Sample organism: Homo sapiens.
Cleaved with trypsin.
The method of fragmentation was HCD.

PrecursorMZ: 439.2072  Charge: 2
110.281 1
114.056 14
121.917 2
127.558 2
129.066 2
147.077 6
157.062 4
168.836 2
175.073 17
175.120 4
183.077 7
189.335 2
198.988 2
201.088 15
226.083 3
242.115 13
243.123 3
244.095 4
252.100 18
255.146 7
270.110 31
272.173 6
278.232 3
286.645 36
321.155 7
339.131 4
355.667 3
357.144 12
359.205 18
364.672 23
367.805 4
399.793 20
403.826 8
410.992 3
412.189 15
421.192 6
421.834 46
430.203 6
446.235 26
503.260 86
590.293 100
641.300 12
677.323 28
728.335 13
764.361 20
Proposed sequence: [Acetyl]-ASSSGSSPR, 99%
Mods: acetylation on the N-terminus
Chemical formula: C33H56N12O16
Theoretical neutral mass: 876.3937 Da
Error: +7.0 ppm
Cleavages seen: 8 of 8
Protein match: TNF receptor-associated factor 1 (TRAF1, Q13077)
Residues: 2-10
Species: Homo sapiens
Neutral mass: 876.400 Da
Order not fixed by the main ion series: none
Annotated peaks:
110.281 1 unassigned
114.056 14 b1
121.917 2 unassigned
127.558 2 unassigned
129.066 2 unassigned
147.077 6 SS-CO internal
157.062 4 SS-H2O internal
168.836 2 unassigned
175.073 17 SS internal
175.120 4 y1
183.077 7 b2-H2O
189.335 2 unassigned
198.988 2 unassigned
201.088 15 b2
226.083 3 unassigned
242.115 13 unassigned
243.123 3 unassigned
244.095 4 unassigned
252.100 18 unassigned
255.146 7 y2-NH3
270.110 31 b3-H2O
272.173 6 y2
278.232 3 unassigned
286.645 36 y6-H2O^2
321.155 7 unassigned
339.131 4 unassigned
355.667 3 unassigned
357.144 12 b4-H2O
359.205 18 y3
364.672 23 unassigned
367.805 4 unassigned
399.793 20 unassigned
403.826 8 unassigned
410.992 3 unassigned
412.189 15 unassigned
421.192 6 unassigned
421.834 46 unassigned
430.203 6 parent-H2O^2
446.235 26 y4
503.260 86 y5
590.293 100 y6
641.300 12 unassigned
677.323 28 y7
728.335 13 unassigned
764.361 20 y8